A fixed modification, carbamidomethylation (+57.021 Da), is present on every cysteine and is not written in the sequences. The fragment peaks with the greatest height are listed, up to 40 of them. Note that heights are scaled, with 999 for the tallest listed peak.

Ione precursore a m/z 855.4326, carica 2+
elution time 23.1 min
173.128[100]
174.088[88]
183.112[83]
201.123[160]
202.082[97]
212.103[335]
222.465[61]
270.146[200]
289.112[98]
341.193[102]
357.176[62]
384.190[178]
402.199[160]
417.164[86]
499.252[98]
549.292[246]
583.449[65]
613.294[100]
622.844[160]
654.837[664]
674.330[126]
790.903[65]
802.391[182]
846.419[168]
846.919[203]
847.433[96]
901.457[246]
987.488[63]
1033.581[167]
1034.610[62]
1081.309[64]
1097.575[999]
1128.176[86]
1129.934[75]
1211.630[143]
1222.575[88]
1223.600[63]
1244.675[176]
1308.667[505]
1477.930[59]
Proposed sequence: ISSNPNPVVQM(ox)SVGHK
Assignment confidence: 99%
Modifications: oxidation on M11
Precursor mass error: -3.5 ppm
Cleavages seen: 8 of 15
Organism: Homo sapiens
Measured neutral mass: 1708.851 Da
Order taken from the database: I1-S2, S3-N4, P7-V8, M11-V13, G14-K16
Fragment matches: 341.193 is y3+ | 674.330 is y6+ | 802.391 is y7+ | 901.457 is y8+ | 1097.575 is y10+ | 549.292 is y10++ | 1211.630 is y11+ | 1308.667 is y12+ | 654.837 is y12++ | 201.123 is b2+ | 402.199 is b4+ | 499.252 is b5+ | 613.294 is b6+ | 1033.581 is y10-CH4SO+ | 1244.675 is y12-CH4SO+ | 622.844 is y12-CH4SO++ | 183.112 is b2-H2O+ | 270.146 is b3-H2O+ | 384.190 is b4-H2O+ | 173.128 is a2+ | 846.419 is p-H2O++ | 846.919 is p-NH3++ | 174.088 is internal SN-CO | 202.082 is internal SN | 212.103 is internal NP | 289.112 is internal SSN

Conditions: The sample comes from Homo sapiens. The digestion used trypsin. Dissociation method: HCD.